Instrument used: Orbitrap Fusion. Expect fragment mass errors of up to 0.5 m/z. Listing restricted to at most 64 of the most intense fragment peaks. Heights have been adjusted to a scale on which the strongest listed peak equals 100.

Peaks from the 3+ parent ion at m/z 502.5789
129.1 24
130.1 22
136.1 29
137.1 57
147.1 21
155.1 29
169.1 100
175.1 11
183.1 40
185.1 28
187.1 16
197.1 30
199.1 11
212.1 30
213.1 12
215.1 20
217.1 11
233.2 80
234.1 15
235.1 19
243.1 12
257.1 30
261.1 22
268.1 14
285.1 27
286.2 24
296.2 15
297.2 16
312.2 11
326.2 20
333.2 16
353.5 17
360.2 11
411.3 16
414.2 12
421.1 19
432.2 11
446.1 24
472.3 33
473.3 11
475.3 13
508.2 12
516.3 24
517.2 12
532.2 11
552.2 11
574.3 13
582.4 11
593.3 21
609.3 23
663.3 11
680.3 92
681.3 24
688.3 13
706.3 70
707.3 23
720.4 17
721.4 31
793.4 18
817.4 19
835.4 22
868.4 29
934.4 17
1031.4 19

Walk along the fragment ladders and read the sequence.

The 3+ precursor ion, m/z 502.5789, has neutral mass 1504.715 Da.

For the y series, read from the C-terminus and start from water plus a proton (19.018):
y 155.1: +136.1 = a gap (residues unknown)
y 286.2: +131.1 = M
y 472.3: +186.1 = perhaps W, or A + D, or E + G, or S + V (order unknown)
y 609.3: +137.0 = H
y 706.3: +97.0 = P
y 835.4: +129.1 = E
y 934.4: +99.0 = V
y 1031.4: +97.0 = P
From the final y ion to the whole peptide (MH+): 474.3 = a gap (residues unknown)

b series, N-terminal end first, starting from the mass of a proton (1.007):
b2 261.1: +260.1 = perhaps E + M, or F + L/I, or L/I + M(+15.99), or P + Y (order unknown)
b3 360.2: +99.1 = V
b4 475.3: +115.1 = D

Putting the steps together: [260.1]VDPVEPH[186.1]M[136.1]. This is not a full sequence.

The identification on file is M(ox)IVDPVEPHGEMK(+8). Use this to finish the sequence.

- M(ox)I: calculated 260.119, observed 260.1
- GE: calculated 186.064, observed 186.1
- K(+8): calculated 136.109, observed 136.1
The whole peptide comes to 1504.715 Da, against 1504.715 measured.

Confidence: 99%
Peak annotations: 137.1 is y1-H2O, 155.1 is y1, 233.2 is a2, 243.1 is b2-H2O, 261.1 is b2, 268.1 is y2-H2O, 286.2 is y2, 360.2 is b3, 472.3 is y4, 473.3 is y4 iso1, 475.3 is b4, 516.3 is y9++, 609.3 is y5, 680.3 is y12++, 706.3 is y6, 707.3 is y6 iso1, 835.4 is y7, 934.4 is y8, 1031.4 is y9